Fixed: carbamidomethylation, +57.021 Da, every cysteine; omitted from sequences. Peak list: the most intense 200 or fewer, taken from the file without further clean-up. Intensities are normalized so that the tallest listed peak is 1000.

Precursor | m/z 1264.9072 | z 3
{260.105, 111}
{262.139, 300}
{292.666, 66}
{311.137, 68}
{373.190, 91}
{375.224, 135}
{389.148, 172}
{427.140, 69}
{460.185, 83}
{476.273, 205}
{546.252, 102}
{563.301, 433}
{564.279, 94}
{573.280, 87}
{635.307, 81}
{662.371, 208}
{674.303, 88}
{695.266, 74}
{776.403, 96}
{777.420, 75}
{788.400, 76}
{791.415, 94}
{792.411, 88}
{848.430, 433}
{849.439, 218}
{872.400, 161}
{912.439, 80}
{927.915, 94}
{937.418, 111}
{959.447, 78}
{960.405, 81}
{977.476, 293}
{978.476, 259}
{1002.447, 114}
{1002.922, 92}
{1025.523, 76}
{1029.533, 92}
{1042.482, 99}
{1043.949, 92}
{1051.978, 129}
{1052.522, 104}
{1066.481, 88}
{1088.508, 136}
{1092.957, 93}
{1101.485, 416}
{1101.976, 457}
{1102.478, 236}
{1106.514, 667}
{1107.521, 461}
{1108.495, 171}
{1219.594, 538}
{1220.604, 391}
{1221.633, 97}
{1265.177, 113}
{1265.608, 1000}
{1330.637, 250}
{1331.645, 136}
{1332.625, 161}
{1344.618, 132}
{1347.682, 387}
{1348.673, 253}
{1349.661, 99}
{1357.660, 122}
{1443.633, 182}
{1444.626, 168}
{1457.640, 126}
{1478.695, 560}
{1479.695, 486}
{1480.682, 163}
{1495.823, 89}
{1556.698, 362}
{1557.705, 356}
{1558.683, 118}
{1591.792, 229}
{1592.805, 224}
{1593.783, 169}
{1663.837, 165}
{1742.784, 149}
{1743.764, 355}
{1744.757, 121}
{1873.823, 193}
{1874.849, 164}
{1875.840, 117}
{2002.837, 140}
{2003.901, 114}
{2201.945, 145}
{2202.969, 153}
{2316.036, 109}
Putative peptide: VAYTEADYYHTELWMEQALMQLEEGEVSTIDK, probability 0.99
Modified residues: none; Chemical formula: C168H250N38O58S2; Calculated monoisotopic mass: 3791.7223 Da; Bond coverage: 19 of 31
Peak labels: int MQ at 260.105, y2+ at 262.139, int LMQ at 373.190, y3+ at 375.224, int MEQ at 389.148, int MEQA at 460.185, y4+ at 476.273, b5-H2O+ at 546.252, y5+ at 563.301, b6+ at 635.307, y6+ at 662.371, y7+ at 791.415, y7+ isotope at 792.411, y8+ at 848.430, y8+ isotope at 849.439, b15++ at 937.418, y9+ at 977.476, y9+ isotope at 978.476, y10-H2O+ at 1088.508, b18-NH3++ at 1092.957, b18++ at 1101.485, y10+ at 1106.514, y10+ isotope at 1107.521, y11+ at 1219.594, y11+ isotope at 1220.604, y12-NH3+ at 1330.637, y12-NH3+ isotope at 1331.645, y12+ at 1347.682, b12+ at 1443.633, b12+ isotope at 1444.626, y13+ at 1478.695, y13+ isotope at 1479.695, b13+ at 1556.698, b13+ isotope at 1557.705, y14+ at 1591.792, y14+ isotope at 1592.805, b14+ at 1742.784, b15+ at 1873.823, b16+ at 2002.837, b18+ at 2201.945

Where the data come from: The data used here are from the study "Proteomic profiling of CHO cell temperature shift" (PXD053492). The sample was taken from Cricetulus griseus. Peptides were produced with trypsin as the protease. Peptides were fragmented with HCD and the spectra were recorded on Orbitrap Eclipse.